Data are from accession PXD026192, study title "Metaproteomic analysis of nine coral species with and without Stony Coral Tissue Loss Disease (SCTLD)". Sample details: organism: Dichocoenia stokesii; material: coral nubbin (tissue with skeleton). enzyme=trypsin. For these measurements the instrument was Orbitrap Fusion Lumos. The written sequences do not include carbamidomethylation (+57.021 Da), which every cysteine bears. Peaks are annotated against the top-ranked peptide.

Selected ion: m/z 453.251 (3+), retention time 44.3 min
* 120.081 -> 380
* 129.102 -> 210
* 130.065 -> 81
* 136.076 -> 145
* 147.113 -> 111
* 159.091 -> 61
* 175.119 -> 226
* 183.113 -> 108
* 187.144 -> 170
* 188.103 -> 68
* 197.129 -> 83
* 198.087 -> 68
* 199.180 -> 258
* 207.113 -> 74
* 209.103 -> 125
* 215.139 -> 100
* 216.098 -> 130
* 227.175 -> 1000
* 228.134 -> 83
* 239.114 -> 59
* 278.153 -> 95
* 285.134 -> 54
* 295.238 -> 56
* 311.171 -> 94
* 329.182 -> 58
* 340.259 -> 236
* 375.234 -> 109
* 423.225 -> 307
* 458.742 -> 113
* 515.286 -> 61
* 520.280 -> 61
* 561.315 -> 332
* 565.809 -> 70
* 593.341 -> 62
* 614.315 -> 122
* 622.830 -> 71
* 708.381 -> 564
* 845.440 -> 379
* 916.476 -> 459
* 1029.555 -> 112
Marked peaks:
  120.081 imm F
  159.091 imm W
  175.119 y1
  187.144 int(TL-CO)
  188.103 int(NT-CO)
  197.129 int(TL-H2O)
  198.087 int(NT-H2O)
  209.103 int(AH)
  215.139 int(TL)
  216.098 int(NT)
  228.134 b2
  285.134 int(HF)
  311.171 b3-H2O
  329.182 b3
  375.234 y3
  423.225 y6 2+
  458.742 y7 2+
  515.286 y8 2+
  561.315 y4
  565.809 y9 2+
  614.315 y10-NH3 2+
  622.830 y10 2+
  708.381 y5
  845.440 y6
  916.476 y7
  1029.555 y8
Leading candidate: INTLAHFWTVR
Assignment confidence: almost certain
Could also be: n/a
Elemental formula: C64H96N18O15
Calculated monoisotopic mass: 1356.7303 Da
Bonds covered: 9 of 10
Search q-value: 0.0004
Observed mass: 1356.731 Da